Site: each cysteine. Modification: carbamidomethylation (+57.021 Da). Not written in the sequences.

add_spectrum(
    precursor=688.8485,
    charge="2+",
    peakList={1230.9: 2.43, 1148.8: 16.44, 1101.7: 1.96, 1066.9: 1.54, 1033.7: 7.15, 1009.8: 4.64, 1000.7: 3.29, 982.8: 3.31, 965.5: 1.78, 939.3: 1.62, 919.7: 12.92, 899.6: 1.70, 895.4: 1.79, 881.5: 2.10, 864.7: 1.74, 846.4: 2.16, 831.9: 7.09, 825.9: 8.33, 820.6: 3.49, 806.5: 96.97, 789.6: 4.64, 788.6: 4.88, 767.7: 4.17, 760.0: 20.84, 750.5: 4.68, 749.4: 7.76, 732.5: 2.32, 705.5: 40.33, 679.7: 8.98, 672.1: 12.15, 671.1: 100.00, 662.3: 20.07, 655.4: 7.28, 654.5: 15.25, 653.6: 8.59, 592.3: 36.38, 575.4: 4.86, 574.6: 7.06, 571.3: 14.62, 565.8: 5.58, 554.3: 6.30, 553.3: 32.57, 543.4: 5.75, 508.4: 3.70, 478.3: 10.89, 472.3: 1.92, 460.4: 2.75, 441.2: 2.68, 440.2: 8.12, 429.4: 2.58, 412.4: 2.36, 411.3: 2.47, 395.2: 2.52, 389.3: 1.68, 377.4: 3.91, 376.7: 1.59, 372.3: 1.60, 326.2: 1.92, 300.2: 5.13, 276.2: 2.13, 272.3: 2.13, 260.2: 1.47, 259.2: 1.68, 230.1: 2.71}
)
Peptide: EVDNLTLNTTEK (confidence 99%)
Calculated mass: 1375.6831 Da; Error: -0.5 ppm; Bond coverage: 9 of 11; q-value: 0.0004; From protein: Uncharacterized protein (NWMN_1220, A0A0H3K8C6); Location: 41-52; Precursor neutral mass: 1375.682 Da
Fragment matches:
mz,ion
276.2,y2
377.4,y3
478.3,y4
592.3,y5
705.5,y6
806.5,y7
919.7,y8
1033.7,y9
1148.8,y10
571.3,b5
899.6,b8
1000.7,b9
1101.7,b10
788.6,y7-H2O
440.2,b4-H2O
553.3,b5-H2O
654.5,b6-H2O
881.5,b8-H2O
543.4,a5
679.7,precursor-H2O(2+)

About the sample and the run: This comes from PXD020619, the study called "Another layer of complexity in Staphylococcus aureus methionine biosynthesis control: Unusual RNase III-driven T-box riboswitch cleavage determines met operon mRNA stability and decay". Species: Staphylococcus aureus subsp. aureus str. Newman. Recorded for this sample: strain: Newman; material: cells; medium: chemically defined medium without methionine; treatment: methionine addition after methionine deprivation; dose: 10 mM methionine. The digestion used trypsin. Fragment masses are of low resolution, good to about 0.5 m/z.